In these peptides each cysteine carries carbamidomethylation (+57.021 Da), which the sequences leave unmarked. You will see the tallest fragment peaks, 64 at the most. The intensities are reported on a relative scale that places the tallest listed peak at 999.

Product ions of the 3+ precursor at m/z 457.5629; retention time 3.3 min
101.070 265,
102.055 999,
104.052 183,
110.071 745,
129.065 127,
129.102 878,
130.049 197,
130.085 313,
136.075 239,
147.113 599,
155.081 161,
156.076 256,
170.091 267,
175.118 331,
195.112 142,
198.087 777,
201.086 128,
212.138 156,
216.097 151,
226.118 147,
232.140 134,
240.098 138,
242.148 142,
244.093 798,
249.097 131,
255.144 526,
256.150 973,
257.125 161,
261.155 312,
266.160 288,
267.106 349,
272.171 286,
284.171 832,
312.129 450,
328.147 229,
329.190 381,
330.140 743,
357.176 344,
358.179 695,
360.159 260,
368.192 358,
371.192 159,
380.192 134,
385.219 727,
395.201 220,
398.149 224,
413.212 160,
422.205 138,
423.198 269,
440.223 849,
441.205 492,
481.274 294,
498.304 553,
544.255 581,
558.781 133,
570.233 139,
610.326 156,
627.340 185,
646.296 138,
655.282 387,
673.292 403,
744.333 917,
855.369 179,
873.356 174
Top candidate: KQQLEAEMEHK
Confidence: very high
Close rivals: -
Modified residues: none
Chemical formula: C57H95N17O20S
Monoisotopic mass: 1369.6660 Da
Share of listed intensity explained: 47%
Backbone bonds with an ion: 8 of 10
Order taken from the database: K1-Q3
Labelled peaks: 147.11: y1 | 284.17: y2 | 413.21: y3 | 544.26: y4 | 673.29: y5 | 744.33: y6 | 385.22: b3 | 498.30: b4 | 627.34: b5 | 129.10: y1-H2O | 130.09: y1-NH3 | 266.16: y2-H2O | 395.20: y3-H2O | 655.28: y5-H2O | 328.15: y5-H2O++ | 855.37: y7-H2O | 368.19: b3-NH3 | 481.27: b4-NH3 | 610.33: b5-NH3 | 371.19: int(QLE) | 398.15: int(MEH) | 101.07: Q immonium | 102.06: E immonium | 104.05: M immonium | 110.07: H immonium

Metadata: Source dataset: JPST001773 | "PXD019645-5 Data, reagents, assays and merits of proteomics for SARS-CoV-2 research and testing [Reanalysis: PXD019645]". Proteins were cut into peptides with trypsin. Instrument: Orbitrap Fusion Lumos.